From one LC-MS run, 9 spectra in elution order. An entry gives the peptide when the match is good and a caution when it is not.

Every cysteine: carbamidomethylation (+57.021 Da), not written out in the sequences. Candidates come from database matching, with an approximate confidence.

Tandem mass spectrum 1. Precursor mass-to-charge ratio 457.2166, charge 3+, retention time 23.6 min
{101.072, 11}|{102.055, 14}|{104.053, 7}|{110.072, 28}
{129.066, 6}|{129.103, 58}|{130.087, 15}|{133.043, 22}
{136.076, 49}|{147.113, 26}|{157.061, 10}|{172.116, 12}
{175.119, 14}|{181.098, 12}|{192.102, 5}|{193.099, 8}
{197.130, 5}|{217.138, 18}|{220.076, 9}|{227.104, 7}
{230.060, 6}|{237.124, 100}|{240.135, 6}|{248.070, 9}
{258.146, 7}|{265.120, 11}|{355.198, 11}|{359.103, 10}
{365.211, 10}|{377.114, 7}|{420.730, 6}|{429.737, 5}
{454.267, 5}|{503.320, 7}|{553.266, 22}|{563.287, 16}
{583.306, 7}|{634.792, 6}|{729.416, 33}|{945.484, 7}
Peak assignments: no ion series assigned
Top candidate: unknown

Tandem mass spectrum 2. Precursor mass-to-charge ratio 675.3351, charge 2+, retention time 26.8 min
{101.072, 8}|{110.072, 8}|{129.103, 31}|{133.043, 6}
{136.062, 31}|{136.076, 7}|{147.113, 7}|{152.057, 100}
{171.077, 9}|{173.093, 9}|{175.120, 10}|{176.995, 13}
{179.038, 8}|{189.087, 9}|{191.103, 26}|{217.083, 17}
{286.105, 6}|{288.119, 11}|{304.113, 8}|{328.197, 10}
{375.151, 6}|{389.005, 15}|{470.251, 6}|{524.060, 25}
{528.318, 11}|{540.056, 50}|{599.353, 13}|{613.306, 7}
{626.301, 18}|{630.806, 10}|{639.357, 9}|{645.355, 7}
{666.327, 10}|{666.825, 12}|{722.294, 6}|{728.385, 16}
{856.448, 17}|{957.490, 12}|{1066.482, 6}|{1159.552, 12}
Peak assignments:
- y2 +TA, 191.103
- b3 +KAQ, 328.197
- b5 +SL, 528.318
- b6 +A, 599.353
- b7 +E, 728.385
- b8 +Q, 856.448
- b9 +T, 957.490
- b11 +SD, 1159.552
- b12^2+ +T, 630.806
- y2-18, 173.093
- y3-18, 288.119
- y4-18, 375.151
- b9-18^2+, 470.251
- prec-18^2+, 666.327
- prec-17^2+, 666.825
- internal-TSD-18, 286.105
- internal-TSD, 304.113
- imm Q, 101.072
Top candidate: KAQSLAEQTSDTA (0.99)
Calculated mass: 1348.6470 Da; Error: +6.4 ppm; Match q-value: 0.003

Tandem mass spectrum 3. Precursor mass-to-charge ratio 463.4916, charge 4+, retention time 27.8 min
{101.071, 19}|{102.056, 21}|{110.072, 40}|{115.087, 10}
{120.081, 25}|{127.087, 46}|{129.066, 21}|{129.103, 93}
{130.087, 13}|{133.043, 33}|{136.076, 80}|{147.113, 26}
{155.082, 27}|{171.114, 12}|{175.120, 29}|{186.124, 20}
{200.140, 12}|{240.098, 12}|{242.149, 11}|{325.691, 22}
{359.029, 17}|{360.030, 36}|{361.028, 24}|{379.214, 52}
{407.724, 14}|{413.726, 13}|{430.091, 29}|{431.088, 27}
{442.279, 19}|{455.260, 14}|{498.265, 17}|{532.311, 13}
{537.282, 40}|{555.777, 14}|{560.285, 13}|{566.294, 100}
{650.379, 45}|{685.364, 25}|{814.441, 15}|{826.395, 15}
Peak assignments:
- y1 +K, 147.113
- y10^2+, 555.777
- y1-18, 129.103
- y1-17, 130.087
- imm Q, 101.071
Top candidate: ALQRVDGMVGMLM[Oxidation]DGLK at M+1 (0.15); ALQRVDGM[Oxidation]VGMLMDGLK at M+1 (0.10); ALQRVDGMVGM[Oxidation]LMDGLK at M+1 (0.10)

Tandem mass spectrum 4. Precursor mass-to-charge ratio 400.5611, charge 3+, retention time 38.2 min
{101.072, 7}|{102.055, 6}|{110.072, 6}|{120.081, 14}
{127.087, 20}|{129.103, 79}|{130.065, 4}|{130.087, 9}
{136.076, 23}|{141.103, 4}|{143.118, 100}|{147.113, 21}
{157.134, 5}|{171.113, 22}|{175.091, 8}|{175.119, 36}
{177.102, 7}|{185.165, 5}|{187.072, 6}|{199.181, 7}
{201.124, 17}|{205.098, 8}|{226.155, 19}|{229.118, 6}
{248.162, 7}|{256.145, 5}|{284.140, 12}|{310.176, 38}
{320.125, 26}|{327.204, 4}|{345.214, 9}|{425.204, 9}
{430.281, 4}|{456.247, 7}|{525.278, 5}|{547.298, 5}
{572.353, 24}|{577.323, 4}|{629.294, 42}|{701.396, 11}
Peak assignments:
- y2 +KT, 248.162
- y3 +P, 345.214
- y1-18, 102.055
- y3-18, 327.204
- y4-17, 456.247
- a2, 175.091
- imm Q, 101.072
Top candidate: AMKPWIQPKT (0.50)

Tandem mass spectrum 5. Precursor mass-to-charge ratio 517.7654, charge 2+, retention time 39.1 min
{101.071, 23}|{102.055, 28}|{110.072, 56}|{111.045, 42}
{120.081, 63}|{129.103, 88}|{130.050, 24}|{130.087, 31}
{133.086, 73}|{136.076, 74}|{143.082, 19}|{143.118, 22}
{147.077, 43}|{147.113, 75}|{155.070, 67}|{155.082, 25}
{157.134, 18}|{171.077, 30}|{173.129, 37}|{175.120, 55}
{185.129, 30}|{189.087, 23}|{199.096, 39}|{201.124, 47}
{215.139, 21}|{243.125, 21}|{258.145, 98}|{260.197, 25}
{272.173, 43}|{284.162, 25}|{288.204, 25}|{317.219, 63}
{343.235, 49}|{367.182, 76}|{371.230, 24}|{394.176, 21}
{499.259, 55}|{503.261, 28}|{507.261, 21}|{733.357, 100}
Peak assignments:
- y1 +K, 147.113
- y3 +SC, 394.176
- y4 +L, 507.261
- y6 +PE, 733.357
- y6^2+, 367.182
- b2 +ST, 189.087
- y1-18, 129.103
- y1-17, 130.087
- b2-18, 171.077
- b3-18, 284.162
- imm E, 102.055
Top candidate: STLPELSCK (0.99)
Calculated mass: 1033.5114 Da; Error: +4.7 ppm; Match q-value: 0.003

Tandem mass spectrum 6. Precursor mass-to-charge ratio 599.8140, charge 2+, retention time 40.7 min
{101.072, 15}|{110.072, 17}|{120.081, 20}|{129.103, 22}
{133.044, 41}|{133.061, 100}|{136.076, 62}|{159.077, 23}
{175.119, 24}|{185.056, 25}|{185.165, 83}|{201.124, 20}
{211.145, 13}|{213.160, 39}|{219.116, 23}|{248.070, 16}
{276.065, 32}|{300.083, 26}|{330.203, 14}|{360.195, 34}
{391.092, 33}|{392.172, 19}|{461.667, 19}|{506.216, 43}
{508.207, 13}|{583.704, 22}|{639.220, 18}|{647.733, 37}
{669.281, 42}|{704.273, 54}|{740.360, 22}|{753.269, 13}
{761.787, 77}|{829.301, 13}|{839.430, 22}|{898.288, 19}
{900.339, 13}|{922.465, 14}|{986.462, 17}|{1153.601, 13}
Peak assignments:
- y3 +PIT, 330.203
- y7, 740.360
- y8 +V, 839.430
- y9 +M[Oxidation], 986.462
- b2 +VI, 213.160
- b3 +M[Oxidation], 360.195
- y9-64, 922.465
- a2, 185.165
- imm H, 110.072
Top candidate: VIM[Oxidation]VTGDHPIT (0.70)

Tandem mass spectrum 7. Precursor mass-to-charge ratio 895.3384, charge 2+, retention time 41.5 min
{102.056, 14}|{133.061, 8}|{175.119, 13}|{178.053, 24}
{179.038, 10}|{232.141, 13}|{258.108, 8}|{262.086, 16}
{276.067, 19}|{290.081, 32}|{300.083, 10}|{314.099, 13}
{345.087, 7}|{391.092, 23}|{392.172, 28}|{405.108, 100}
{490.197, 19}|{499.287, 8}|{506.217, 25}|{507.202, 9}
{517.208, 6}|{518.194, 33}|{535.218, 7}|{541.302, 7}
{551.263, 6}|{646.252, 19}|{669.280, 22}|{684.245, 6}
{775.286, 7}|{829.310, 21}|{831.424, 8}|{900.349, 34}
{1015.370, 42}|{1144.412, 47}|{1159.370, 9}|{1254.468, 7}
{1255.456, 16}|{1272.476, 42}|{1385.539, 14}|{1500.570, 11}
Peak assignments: no ion series assigned
Top candidate: unassigned

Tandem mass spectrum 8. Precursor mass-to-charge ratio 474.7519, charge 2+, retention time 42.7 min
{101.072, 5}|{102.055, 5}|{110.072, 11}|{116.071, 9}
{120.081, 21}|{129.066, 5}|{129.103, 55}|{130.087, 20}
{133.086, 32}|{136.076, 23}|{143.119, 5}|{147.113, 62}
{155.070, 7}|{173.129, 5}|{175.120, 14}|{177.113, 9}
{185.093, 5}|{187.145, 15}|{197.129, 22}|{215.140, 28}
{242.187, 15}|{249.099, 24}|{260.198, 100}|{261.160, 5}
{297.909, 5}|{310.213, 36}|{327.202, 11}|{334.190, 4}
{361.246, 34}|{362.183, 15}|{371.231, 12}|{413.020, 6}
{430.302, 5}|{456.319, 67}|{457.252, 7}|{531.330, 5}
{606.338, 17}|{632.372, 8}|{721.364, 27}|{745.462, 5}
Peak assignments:
- y1 +R, 175.120
- y5, 606.338
- y6 +D, 721.364
- b2 +AG, 129.066
- a2, 101.072
- imm F, 120.081
Top candidate: AGVDGFQVR (0.80)

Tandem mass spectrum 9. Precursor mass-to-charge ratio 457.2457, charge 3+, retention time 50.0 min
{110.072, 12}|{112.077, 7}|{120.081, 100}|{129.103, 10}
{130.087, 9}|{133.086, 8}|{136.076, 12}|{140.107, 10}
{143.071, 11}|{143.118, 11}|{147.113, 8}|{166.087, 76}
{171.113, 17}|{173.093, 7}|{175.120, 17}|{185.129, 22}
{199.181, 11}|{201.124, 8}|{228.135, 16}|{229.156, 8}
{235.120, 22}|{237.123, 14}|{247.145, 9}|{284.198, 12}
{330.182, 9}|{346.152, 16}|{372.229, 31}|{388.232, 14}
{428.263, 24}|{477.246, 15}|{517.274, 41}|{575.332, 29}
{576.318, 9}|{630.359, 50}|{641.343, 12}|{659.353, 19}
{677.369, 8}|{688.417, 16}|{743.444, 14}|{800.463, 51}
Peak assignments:
- y1 +R, 175.120
- y5, 659.353
Top candidate: ELPADLARCAPR at M+1 (0.30)

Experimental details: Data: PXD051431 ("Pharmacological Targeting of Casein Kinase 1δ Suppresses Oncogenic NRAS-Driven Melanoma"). Sample source (organism): Homo sapiens. The study asks how oncogenic NRAS Q61 mutants are stabilised in melanoma and identifies CK1δ and the deubiquitinase USP46 as regulators. Tandem affinity purification coupled to mass spectrometry was used to find interactors of FLAG-S-tagged NRAS Q61R and USP46, compared with an empty vector control, in melanoma cells. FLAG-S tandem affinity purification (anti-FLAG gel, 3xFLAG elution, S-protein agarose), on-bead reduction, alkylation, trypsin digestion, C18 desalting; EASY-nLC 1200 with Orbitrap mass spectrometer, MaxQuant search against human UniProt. Conditions of this sample: strain: SK-MEL-103; material: cells; treatment: bait: empty vector (FLAG-S); extract: tandem affinity purification (anti-FLAG then S-protein). The digestion used trypsin. Acquisition details: instrument Q Exactive, fragmentation HCD.